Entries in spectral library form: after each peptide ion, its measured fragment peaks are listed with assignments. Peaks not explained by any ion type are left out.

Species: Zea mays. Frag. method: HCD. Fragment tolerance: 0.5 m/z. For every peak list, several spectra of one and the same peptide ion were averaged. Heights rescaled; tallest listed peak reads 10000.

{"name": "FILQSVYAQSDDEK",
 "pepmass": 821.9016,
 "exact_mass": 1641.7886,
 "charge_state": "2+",
 "peaks": {"136.0": [3342, "imm Y"],"233.2": [10000, "a2"],"261.2": [6821, "b2"],"276.2": [1731, "y2"],"391.3": [2421, "y3"],"593.3": [2769, "y5"],"721.4": [2231, "y6"],"792.4": [5083, "y7"],"793.4": [1963, "y7 iso1"],"955.5": [8335, "y8"],"956.4": [3442, "y8 iso1"],"1054.6": [2698, "y9"],"1055.6": [1443, "y9 iso1"],"1141.6": [8652, "y10"],"1142.6": [2336, "y10 iso1"],"1252.7": [3059, "b11"],"1269.6": [1708, "y11"],"1382.8": [2761, "y12"],"1383.9": [1530, "y12 iso1"]}}
Match probability: 99%